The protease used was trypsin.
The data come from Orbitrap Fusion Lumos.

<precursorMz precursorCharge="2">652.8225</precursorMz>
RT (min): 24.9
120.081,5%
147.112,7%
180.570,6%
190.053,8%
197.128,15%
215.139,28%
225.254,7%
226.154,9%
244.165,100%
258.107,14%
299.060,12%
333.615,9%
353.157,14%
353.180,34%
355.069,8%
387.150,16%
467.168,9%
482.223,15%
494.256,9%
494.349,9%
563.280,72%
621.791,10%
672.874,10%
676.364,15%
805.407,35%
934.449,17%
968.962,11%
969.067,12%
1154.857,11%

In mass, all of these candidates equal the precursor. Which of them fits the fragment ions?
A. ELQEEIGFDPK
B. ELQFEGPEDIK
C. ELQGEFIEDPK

ELQEEIGFDPK, choice A.

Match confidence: 99%
What each peak is:
244.165 → y2
563.280 → y5
805.407 → y7
353.180 → b3-H2O
215.139 → a2
934.449 → y8
387.150 → internal QEE
676.364 → y6
482.223 → b4-H2O
258.107 → internal QE
226.154 → y2-H2O
147.112 → y1
120.081 → Imm-F